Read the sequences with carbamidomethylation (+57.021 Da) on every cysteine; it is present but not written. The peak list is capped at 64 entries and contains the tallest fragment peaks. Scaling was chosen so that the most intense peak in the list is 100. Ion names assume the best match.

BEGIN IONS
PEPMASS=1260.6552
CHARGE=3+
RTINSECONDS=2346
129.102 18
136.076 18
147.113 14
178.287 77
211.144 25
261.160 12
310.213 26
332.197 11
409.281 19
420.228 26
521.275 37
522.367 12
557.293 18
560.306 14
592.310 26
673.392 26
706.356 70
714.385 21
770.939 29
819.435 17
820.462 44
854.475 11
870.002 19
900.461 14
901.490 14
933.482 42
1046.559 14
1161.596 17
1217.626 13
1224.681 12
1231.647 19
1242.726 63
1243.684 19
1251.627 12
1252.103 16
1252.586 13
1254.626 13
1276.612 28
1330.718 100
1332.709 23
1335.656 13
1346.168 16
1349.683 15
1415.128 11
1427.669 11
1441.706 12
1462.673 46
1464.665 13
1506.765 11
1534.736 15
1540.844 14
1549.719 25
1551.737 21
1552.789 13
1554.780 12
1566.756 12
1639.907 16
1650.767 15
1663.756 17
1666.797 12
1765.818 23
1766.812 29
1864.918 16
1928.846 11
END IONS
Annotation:
147.11: y1
420.23: y3
521.28: y4
592.31: y5
706.36: y6
819.44: y7
933.48: y8
1046.56: y9
1161.60: y10
1276.61: y11
1462.67: y13
1549.72: y14
1650.77: y15
1765.82: y16
1928.85: y17
261.16: b2
332.20: b3
560.31: b5
673.39: b6
901.49: b8
1231.65: b11
1330.72: b12
714.39: b13^2+
1540.84: b14
770.94: b14^2+
1639.91: b15
820.46: b15^2+
870.00: b16^2+
129.10: y1-H2O
1666.80: y30-NH3^2+
1254.63: p-H2O^3+
211.14: PL internal
310.21: VPL internal
409.28: VPLV internal
522.37: PLVVL internal
136.08: Imm-Y
1766.81: y16 iso1
Proposed peptides:
  IFAVEILDKSDVPLVVLYDTSGEDDININATCLK (prob. 0.90)
Calculated monoisotopic mass: 3778.9227 Da
Precursor error: +5.6 ppm
Matched intensity: 65%
Bonds covered: 26 of 33
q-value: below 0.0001

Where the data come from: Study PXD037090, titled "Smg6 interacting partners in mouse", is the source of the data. Sample source (organism): Mus musculus. Conditions of this sample: material: chromatoid body from testis; genotype: control (Smg6 floxed, Ngn3-Cre negative); extract: DDX4 immunoprecipitation (chromatoid body isolation). The peptides result from digestion with trypsin. MS/MS on LTQ Orbitrap Elite, fragmentation by HCD.